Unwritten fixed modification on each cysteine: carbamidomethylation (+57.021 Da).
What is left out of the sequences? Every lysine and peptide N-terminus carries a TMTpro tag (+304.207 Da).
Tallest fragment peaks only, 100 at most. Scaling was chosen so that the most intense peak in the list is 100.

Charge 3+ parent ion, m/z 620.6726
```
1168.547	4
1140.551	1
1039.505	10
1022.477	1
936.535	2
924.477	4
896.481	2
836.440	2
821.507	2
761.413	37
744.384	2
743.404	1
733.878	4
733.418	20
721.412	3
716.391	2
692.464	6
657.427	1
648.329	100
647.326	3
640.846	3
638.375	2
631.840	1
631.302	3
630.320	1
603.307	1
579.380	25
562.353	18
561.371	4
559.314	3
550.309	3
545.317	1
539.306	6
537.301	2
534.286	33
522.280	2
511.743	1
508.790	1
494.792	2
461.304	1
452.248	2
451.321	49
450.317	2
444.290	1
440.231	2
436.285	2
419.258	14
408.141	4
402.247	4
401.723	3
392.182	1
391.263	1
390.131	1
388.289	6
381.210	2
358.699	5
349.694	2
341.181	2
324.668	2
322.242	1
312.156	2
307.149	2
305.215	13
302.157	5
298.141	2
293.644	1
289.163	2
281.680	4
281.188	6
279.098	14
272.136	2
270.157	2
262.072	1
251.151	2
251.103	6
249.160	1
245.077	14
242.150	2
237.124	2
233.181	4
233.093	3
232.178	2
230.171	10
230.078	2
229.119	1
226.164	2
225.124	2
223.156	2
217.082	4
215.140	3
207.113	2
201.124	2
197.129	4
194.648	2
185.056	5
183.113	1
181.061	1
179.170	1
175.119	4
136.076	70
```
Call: NDNIYDELQK, 0.99
Modifications: only the fixed ones
Chemical formula: C69[13C]14H132N16[15N]4O27
Monoisotopic mass: 1858.9922 Da
Mass error: +2.0 ppm
Explained intensity: 75%
From protein: Bis(5'-adenosyl)-triphosphatase (Fhit, Q9JIX3)
Residues: 110-119
Neutral mass: 1858.996 Da
Order taken from the database: none
Ion assignments:
m/z 136.076: Y immonium
m/z 217.082: internal-DE-CO
m/z 226.164: y(1)(2+)
m/z 230.078: internal-DN
m/z 242.150: internal-LQ
m/z 245.077: internal-DE
m/z 251.103: internal-YD-CO
m/z 279.098: internal-YD
m/z 281.680: y(2)-NH3(2+)
m/z 305.215: whole tag
m/z 390.131: internal-YDE-H2O
m/z 391.263: a(1)
m/z 392.182: internal-IYD
m/z 408.141: internal-YDE
m/z 419.258: b(1)
m/z 451.321: y(1)
m/z 534.286: b(2)
m/z 550.309: y(6)(2+)
m/z 561.371: y(2)-H2O
m/z 562.353: y(2)-NH3
m/z 579.380: y(2)
m/z 630.320: b(3)-H2O
m/z 631.302: b(3)-NH3
m/z 648.329: b(3)
m/z 692.464: y(3)
m/z 733.418: a(4)
m/z 743.404: b(4)-H2O
m/z 744.384: b(4)-NH3
m/z 761.413: b(4)
m/z 821.507: y(4)
m/z 896.481: a(5)
m/z 924.477: b(5)
m/z 936.535: y(5)
m/z 1022.477: b(6)-NH3
m/z 1039.505: b(6)
m/z 1140.551: a(7)
m/z 1168.547: b(7)

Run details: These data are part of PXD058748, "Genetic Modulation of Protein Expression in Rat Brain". Organism of origin: Rattus norvegicus. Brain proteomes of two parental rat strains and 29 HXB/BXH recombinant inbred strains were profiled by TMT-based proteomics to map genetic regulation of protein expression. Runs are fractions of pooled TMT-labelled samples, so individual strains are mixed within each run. Conditions of this sample: material: whole brain. Digestion of the proteins employed trypsin. MS instrument: Orbitrap Fusion | fragmentation: HCD.